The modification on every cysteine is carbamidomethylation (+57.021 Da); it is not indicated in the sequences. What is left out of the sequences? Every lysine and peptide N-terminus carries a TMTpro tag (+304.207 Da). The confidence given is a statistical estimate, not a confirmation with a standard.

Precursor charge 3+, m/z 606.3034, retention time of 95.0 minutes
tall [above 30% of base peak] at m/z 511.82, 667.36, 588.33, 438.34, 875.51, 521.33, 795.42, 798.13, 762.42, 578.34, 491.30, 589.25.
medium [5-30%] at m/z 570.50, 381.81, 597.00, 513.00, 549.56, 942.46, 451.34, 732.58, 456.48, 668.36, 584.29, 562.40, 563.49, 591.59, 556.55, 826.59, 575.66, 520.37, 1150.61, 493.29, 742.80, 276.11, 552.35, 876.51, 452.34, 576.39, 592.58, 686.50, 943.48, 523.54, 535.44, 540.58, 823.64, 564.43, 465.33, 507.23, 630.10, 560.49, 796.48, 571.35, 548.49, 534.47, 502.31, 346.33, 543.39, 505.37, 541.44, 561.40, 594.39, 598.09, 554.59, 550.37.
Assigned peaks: y6+ (667.36) | y7+ (795.42) | y8+ (942.46) | b1+ (465.33) | b2+ (562.40) | b3++ (346.33) | b4+ (762.42) | b5+ (875.51) | b5++ (438.34) | b6++ (511.82) | b7+ (1150.61) | b11++ (798.13) | b12++ (826.59) | b10-H2O++ (732.58) | y6+ isotope (668.36) | y7+ isotope (796.48) | b5+ isotope (876.51) | y8+ isotope (943.48)
Interpretation: CPEALFQPSFLGM(+15.99) - very strong, 99%
Formula: C76[13C]7H126N16[15N]2O23S2 | Calculated monoisotopic mass: 1815.8860 Da | Matched intensity: 44% | Neutral mass: 1815.888 Da | Termini: one end was not made by the enzyme | Residues whose order the peaks leave open: P8-L11

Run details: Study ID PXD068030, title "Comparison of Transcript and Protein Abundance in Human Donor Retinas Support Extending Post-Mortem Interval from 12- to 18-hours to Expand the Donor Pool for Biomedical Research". The sample was prepared from Homo sapiens. Sample details: material: retina (macular punch inferior to fovea); mixed in multiplex: post-mortem interval 12 h and 18 h, 7 donors; fraction: high pH fraction 29% acetonitrile. The protease here was trypsin. Instrument and fragmentation method: Orbitrap Eclipse, CID. Low-resolution MS/MS; allow 0.5 m/z on fragment masses.